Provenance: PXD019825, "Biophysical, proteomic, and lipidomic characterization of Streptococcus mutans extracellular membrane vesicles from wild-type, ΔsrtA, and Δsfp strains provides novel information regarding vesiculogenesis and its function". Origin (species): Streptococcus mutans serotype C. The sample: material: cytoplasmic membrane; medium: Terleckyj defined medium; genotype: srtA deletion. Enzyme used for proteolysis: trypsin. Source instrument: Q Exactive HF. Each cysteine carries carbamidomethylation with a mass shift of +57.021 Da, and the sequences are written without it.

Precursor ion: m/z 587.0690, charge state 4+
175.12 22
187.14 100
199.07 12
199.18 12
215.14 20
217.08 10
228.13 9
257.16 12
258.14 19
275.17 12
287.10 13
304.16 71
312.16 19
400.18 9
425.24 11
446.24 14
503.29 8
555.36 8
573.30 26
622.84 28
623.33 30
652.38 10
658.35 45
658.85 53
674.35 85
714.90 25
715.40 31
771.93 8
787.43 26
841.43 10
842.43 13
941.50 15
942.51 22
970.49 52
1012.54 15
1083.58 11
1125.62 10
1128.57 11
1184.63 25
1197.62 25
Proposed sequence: TISGLVRPSSGEINFLGNDIQK
Probability correct: 0.90
Modifications: none; Chemical formula: C102H169N29O34; Mass error: +3.5 ppm; Backbone bonds with an ion: 6 of 21; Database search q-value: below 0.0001; Protein match: ABC transporter ATP-binding protein (IGS65_000440, A0AAX1K2H8); Species: Streptococcus mutans; Observed mass: 2344.247 Da; Order taken from the database: T1-I2, S3-E12, I13-F15, G17-N18, D19-I20, Q21-K22
Interpreted peaks: a2 at 187.14 | y6 at 674.35 | b19-H2O++ at 970.49 | y7 at 787.43 | b12 at 1184.63 | b2 at 215.14 | y2-NH3 at 258.14 | internal GND at 287.10 | y2 at 275.17 | y2-H2O at 257.16 | internal LGND at 400.18 | y4 at 503.29